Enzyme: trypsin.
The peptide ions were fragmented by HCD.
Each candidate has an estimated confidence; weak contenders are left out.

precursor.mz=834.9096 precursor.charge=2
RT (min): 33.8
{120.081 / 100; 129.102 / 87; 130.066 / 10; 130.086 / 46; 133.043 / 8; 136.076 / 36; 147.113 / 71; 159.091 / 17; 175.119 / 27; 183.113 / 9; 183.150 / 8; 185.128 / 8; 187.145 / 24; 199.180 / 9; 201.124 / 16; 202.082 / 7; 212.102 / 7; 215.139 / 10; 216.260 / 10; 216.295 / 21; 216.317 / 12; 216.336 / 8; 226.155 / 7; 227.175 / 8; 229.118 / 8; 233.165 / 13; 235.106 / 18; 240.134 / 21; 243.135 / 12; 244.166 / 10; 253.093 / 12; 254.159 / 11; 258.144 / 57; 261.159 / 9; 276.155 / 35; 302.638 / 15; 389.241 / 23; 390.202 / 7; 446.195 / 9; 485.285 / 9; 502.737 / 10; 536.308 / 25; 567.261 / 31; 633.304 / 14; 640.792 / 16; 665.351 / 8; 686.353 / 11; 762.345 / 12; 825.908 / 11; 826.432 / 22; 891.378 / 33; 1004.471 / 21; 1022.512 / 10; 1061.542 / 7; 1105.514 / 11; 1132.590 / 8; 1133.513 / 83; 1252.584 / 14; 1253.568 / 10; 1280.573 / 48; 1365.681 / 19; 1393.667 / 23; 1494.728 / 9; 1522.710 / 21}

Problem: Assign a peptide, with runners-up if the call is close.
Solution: PRSYEEELEFLEK
How sure: almost certain

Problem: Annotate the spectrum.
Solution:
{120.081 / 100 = immonium F; 129.102 / 87 = y1-18; 130.066 / 10 = none; 130.086 / 46 = y1-17; 133.043 / 8 = none; 136.076 / 36 = immonium Y; 147.113 / 71 = y1; 159.091 / 17 = none; 175.119 / 27 = none; 183.113 / 9 = none; 183.150 / 8 = none; 185.128 / 8 = none; 187.145 / 24 = none; 199.180 / 9 = none; 201.124 / 16 = none; 202.082 / 7 = none; 212.102 / 7 = none; 215.139 / 10 = internal EL-28; 216.260 / 10 = none; 216.295 / 21 = none; 216.317 / 12 = none; 216.336 / 8 = none; 226.155 / 7 = none; 227.175 / 8 = none; 229.118 / 8 = none; 233.165 / 13 = internal FL-28; 235.106 / 18 = none; 240.134 / 21 = none; 243.135 / 12 = internal EL; 244.166 / 10 = none; 253.093 / 12 = none; 254.159 / 11 = b2; 258.144 / 57 = y2-18; 261.159 / 9 = internal FL; 276.155 / 35 = y2; 302.638 / 15 = none; 389.241 / 23 = y3; 390.202 / 7 = internal LEF; 446.195 / 9 = b7^2; 485.285 / 9 = none; 502.737 / 10 = b8^2; 536.308 / 25 = y4; 567.261 / 31 = b9^2; 633.304 / 14 = b5; 640.792 / 16 = b10^2; 665.351 / 8 = y5; 686.353 / 11 = none; 762.345 / 12 = b6; 825.908 / 11 = parent-18^2; 826.432 / 22 = none; 891.378 / 33 = b7; 1004.471 / 21 = b8; 1022.512 / 10 = none; 1061.542 / 7 = none; 1105.514 / 11 = a9; 1132.590 / 8 = none; 1133.513 / 83 = b9; 1252.584 / 14 = a10; 1253.568 / 10 = none; 1280.573 / 48 = b10; 1365.681 / 19 = none; 1393.667 / 23 = b11; 1494.728 / 9 = none; 1522.710 / 21 = b12}

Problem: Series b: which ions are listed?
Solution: b2, b5, b6, b7, b8, b9, b10, b11 and b12.

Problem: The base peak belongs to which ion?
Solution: The peak at m/z 120.081 belongs to immonium F, i.e. the immonium ion of phenylalanine.

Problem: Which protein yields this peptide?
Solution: RNA-splicing ligase RtcB homolog (EmuJ_001000200, A0A068YG30), residues 2 to 14.

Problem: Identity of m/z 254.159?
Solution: The ion observed at m/z 254.159 is b2. It represents the first 2 residues (PR), charge 1+.